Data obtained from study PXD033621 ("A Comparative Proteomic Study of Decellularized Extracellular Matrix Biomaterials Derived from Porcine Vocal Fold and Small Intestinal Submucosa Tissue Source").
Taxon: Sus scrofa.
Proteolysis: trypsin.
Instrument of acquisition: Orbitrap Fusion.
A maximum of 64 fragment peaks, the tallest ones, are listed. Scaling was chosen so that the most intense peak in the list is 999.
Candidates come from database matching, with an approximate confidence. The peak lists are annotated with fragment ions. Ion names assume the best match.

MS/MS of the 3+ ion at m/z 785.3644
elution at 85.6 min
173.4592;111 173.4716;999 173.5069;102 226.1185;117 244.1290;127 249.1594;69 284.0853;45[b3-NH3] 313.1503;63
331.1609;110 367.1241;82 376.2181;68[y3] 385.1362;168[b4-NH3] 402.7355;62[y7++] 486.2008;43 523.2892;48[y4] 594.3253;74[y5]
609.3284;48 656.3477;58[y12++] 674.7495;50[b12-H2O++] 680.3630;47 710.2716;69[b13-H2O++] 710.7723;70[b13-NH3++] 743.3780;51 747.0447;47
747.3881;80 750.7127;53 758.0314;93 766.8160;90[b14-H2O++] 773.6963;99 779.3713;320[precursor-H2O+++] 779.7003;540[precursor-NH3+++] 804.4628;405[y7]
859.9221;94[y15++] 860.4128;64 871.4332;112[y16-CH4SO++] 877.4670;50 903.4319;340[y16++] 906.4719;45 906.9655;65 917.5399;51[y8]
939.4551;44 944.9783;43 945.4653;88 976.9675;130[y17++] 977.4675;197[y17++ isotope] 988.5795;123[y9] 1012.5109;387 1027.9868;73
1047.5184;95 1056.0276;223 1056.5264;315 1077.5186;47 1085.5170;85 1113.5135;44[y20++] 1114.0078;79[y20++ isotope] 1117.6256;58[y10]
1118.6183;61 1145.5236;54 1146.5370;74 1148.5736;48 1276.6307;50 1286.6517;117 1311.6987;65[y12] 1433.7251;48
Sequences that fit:
* QGDTFSC[Carboxymethyl]M[Oxidation]VGHEALPLAFTQK	very high, 99%
PTMs: carboxymethylation on C7 and oxidation on M8; Chemical formula: C102H156N26O34S2; Theoretical neutral mass: 2353.0719 Da; Error: -0.2 ppm; Matched intensity: 43%; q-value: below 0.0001; Precursor neutral mass: 2353.071 Da